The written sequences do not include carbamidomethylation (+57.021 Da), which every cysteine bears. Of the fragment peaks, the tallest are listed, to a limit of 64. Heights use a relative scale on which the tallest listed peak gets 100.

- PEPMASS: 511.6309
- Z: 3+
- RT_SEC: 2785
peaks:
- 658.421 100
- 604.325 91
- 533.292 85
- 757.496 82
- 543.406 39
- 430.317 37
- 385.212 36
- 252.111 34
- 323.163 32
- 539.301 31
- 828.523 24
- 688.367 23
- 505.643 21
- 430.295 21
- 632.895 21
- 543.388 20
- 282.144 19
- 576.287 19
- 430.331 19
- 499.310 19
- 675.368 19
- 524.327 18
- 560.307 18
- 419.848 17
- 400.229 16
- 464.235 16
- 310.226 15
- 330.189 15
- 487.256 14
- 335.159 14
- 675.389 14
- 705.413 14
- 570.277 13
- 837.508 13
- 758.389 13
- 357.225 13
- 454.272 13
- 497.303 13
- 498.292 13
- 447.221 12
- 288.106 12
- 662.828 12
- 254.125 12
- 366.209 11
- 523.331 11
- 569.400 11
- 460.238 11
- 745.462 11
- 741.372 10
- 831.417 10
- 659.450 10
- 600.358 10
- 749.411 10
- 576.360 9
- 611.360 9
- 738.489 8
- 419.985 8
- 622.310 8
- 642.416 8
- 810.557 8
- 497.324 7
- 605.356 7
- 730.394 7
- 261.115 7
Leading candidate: NHAPIATAVDIGILK [99%]
Bond coverage: 8 of 14
Protein match: ATP synthase epsilon chain, chloroplastic (atpE, P09468)
Organism: Arabidopsis thaliana
Measured neutral mass: 1531.871 Da
Interpreted peaks:
252.111	b2
385.212	VDIG internal
430.295	y4
454.272	PIATA internal
533.292	b5
543.388	y5
604.325	b6
632.895	y13-NH3^2
658.421	y6
757.496	y7
758.389	b8-H2O
828.523	y8

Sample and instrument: Sample: Arabidopsis thaliana. Recorded for this sample: material: seedlings; time: 10 days; extract: anti-GFP immunoprecipitation. Peptides were produced with trypsin as the protease. MS instrument: timsTOF Pro | fragmentation: CID.